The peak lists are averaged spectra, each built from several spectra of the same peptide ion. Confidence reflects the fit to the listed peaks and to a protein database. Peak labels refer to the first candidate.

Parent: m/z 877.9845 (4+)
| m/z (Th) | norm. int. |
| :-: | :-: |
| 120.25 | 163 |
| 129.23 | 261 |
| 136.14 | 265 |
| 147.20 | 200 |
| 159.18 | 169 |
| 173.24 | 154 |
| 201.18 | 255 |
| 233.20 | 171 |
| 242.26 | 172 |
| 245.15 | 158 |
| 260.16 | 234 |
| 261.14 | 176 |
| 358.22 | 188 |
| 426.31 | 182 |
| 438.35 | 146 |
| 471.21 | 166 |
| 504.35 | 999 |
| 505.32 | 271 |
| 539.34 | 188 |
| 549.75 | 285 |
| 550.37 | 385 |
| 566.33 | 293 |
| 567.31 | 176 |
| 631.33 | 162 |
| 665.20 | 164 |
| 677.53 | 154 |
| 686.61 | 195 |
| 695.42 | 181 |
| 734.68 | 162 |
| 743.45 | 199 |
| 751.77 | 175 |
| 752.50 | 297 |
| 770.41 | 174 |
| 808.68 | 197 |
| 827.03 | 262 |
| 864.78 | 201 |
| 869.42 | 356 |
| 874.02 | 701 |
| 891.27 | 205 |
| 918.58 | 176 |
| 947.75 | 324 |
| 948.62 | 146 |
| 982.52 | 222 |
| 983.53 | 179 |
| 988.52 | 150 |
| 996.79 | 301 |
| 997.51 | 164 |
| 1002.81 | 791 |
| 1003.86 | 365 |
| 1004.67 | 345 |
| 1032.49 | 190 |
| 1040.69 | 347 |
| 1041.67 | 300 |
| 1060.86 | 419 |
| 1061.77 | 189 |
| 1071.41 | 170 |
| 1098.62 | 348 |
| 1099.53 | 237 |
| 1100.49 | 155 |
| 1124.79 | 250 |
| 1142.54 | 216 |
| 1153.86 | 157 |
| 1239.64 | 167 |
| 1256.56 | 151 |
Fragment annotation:
147.20 → y1
260.16 → y2
504.35 → y4
918.58 → y8
770.41 → y14++
891.27 → y16++
947.75 → y17++
1060.86 → y19++
1124.79 → y20++
1032.49 → b8
631.33 → b10++
695.42 → b11++
808.68 → b13++
1002.81 → b26+++
1040.69 → b18-H2O++
242.26 → b2 or y2-H2O
827.03 → y15++ or b21+++
864.78 → b22+++ or b14++
1239.64 → b21++ or y22++
120.25 → imm. F
136.14 → imm. Y
505.32 → y4 13C
Rank 1: QLRDKYVETQQLLLQIAGHKDILEGDPFLK
Posterior probability: 98%
Next best: none in contention
Calculated monoisotopic mass: 3507.9090 Da; Taxon: Zea mays

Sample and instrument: The sample comes from Zea mays. The experiment used HCD for fragmentation. Fragment tolerance: 0.5 m/z.